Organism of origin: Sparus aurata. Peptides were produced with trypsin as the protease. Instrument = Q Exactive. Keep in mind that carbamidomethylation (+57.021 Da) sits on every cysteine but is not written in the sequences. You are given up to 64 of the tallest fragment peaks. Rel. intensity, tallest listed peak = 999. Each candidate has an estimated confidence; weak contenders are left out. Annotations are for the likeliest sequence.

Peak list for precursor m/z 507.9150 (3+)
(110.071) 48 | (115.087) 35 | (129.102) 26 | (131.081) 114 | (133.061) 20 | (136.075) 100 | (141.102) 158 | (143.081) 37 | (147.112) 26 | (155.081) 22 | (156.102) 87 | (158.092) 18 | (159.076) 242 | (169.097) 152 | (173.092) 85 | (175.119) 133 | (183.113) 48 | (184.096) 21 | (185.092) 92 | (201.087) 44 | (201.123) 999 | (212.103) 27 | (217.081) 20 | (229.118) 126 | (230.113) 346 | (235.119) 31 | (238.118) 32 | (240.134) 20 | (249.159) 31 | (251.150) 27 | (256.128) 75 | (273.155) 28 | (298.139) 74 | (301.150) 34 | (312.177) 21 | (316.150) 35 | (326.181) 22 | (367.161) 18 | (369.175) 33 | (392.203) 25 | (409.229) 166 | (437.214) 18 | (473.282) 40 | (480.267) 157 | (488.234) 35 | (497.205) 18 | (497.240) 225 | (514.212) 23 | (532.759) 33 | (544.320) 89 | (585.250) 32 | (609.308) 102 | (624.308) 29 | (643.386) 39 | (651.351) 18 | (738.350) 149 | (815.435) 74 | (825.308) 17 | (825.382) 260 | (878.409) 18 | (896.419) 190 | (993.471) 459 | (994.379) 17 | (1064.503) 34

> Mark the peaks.
mz,ion
175.119,y(1) +R
312.177,y(2) +H
409.229,y(3) +P
480.267,y(4) +A
609.308,y(5) +E
738.350,y(6) +E
825.382,y(7) +S
896.419,y(8) +A
993.471,y(9) +P
497.240,y(9) 2+
1064.503,y(10) +A
532.759,y(10) 2+
229.118,b(2) +DI
316.150,b(3) +S
158.092,y(1)-NH3
392.203,y(3)-NH3
878.409,y(8)-H2O
488.234,y(9)-H2O 2+
298.139,b(3)-H2O
369.175,b(4)-H2O
201.123,a(2)
115.087,internal AA-CO
131.081,internal SA-CO
141.102,internal AP-CO
143.081,internal AA
159.076,internal SA
169.097,internal AP
173.092,internal EA-CO
201.087,internal EA
212.103,internal SAA-H2O
217.081,internal SE
230.113,internal SAA
235.119,internal PH
238.118,internal PAS-H2O
240.134,internal AAP
256.128,internal PAS
301.150,internal SAAA
514.212,internal PASEE
585.250,internal PASEEA
110.071,imm. H

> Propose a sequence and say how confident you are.
DISAAAPASEEAPHR (confidence 99%)

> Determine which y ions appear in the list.
y1, y2, y3, y4, y5, y6, y7, y8, y9 and y10.

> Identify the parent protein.
Lectin, mannose-binding, 1 (LMAN1, A0A671VGK8), residues 50 to 64.

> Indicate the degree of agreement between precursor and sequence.
The m/z should be 507.9146 in theory, so the error is +0.8 ppm.